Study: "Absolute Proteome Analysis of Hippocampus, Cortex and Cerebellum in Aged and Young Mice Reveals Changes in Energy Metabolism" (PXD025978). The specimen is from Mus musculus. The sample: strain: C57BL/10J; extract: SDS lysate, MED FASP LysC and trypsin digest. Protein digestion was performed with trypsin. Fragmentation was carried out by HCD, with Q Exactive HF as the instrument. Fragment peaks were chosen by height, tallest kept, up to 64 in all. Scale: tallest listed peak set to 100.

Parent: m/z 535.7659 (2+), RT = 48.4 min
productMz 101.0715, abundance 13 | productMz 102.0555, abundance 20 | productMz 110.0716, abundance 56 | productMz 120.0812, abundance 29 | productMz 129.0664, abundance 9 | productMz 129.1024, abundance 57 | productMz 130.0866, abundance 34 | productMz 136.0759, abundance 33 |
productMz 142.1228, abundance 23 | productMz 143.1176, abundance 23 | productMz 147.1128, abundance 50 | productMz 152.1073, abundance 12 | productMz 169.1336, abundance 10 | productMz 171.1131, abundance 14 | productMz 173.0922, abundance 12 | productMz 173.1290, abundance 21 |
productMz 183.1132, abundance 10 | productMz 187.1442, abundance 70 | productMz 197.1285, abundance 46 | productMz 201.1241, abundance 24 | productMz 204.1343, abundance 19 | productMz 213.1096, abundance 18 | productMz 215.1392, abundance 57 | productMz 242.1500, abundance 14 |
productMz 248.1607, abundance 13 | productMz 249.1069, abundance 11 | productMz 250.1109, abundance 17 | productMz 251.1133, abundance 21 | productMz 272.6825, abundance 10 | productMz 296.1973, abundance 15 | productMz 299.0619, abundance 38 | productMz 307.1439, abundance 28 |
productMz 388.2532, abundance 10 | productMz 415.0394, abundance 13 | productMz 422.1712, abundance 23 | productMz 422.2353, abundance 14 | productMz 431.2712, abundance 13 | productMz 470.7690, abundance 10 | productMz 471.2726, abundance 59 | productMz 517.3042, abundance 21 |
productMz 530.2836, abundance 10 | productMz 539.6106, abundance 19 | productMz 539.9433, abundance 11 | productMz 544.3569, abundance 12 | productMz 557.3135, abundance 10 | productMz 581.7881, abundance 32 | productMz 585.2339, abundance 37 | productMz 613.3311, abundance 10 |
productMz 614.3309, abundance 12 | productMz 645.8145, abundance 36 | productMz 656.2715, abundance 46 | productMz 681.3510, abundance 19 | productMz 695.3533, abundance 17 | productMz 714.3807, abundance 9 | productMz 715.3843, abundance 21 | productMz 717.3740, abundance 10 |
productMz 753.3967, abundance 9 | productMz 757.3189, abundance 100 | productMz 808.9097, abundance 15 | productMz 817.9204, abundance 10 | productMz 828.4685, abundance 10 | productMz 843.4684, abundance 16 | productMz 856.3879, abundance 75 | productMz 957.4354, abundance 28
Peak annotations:
y1+ +K 147.1128
y2+ +G 204.1343
y3+ +C 307.1439
y4+ +D 422.1712
y5+ +Y 585.2339
y6+ +A 656.2715
y7+ +T 757.3189
y8+ +V 856.3879
y9+ +T 957.4354
b2+ +LT 215.1392
y1-H2O+ 129.1024
y1-NH3+ 130.0866
b2-H2O+ 197.1285
b3-H2O+ 296.1973
a2+ 187.1442
int TA 173.0922
int TV-CO 173.1290
int TV-H2O 183.1132
int TV 201.1241
imm Y 136.0759
Leading candidate: LTVTAYDCGK (high, 99%)
Modified residues: none | Chemical formula: C46H75N11O16S | Theoretical neutral mass: 1069.5114 Da | Error: +5.5 ppm | Bond coverage: 9 of 9 | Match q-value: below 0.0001 | Protein match: Calsyntenin-1 (Clstn1, Q9EPL2) | Residues: 235-244 | Species: Mus musculus | Precursor neutral mass: 1069.517 Da | Residues whose order the peaks leave open: none